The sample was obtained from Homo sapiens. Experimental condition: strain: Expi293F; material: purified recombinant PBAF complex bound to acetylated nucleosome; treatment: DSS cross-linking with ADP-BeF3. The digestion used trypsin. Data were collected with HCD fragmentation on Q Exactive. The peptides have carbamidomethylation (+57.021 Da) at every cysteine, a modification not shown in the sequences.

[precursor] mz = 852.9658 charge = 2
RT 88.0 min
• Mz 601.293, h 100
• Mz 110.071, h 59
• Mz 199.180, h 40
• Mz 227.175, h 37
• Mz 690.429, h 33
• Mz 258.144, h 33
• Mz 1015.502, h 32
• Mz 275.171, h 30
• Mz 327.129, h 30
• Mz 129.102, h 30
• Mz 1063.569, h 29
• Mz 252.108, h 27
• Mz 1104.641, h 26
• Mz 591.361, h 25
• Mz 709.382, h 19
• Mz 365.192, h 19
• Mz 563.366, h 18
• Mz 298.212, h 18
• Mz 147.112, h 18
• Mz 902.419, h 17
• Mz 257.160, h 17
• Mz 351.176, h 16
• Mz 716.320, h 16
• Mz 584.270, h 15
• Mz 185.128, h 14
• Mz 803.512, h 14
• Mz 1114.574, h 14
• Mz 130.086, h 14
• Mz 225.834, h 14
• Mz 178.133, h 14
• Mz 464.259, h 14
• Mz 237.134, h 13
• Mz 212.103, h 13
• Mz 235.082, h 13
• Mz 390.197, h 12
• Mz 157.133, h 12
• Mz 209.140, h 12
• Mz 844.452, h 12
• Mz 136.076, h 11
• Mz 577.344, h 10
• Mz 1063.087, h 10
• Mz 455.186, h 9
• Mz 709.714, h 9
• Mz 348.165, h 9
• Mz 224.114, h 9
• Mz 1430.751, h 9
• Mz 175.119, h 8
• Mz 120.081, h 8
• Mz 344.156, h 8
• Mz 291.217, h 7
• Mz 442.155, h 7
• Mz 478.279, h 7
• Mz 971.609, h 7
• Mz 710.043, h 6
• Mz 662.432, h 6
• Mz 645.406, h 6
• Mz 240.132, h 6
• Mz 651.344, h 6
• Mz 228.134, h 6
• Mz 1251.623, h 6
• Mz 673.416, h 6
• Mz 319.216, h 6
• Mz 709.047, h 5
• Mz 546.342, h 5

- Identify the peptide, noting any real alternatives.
  IIINHVISVDPNDQK [99%]

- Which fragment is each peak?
  110.071 imm. H | 129.102 y(1)-H2O | 130.086 y(1)-NH3 | 147.112 y(1) | 199.180 a(2) | 209.140 internal HV-CO | 212.103 internal PN | 224.114 internal NH-CO | 227.175 b(2) | 228.134 internal IN | 237.134 internal HV | 252.108 internal NH | 257.160 y(2)-H2O | 258.144 y(2)-NH3 | 275.171 y(2) | 327.129 internal DPN | 351.176 internal NHV | 365.192 internal INH | 390.197 y(3) | 442.155 internal DPND | 455.186 internal PNDQ | 464.259 internal INHV | 478.279 internal IINH | 563.366 a(5) | 584.270 y(5)-NH3 | 591.361 b(5) | 601.293 y(5) | 662.432 a(6) | 690.429 b(6) | 716.320 y(6) | 803.512 b(7) | 844.452 precursor-NH3++ | 902.419 y(8) | 971.609 b(9)-H2O | 1015.502 y(9) | 1104.641 b(10) | 1114.574 y(10) | 1251.623 y(11) | 1430.751 b(13)

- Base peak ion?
  The annotation at m/z 601.293 is y(5), which stands for the last 5 residues (PNDQK), charge 1+.

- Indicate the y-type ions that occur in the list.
  y1, y2, y3, y5, y6, y8, y9, y10 and y11.

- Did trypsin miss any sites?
  None were missed.

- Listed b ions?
  b2, b5, b6, b7, b10 and b13.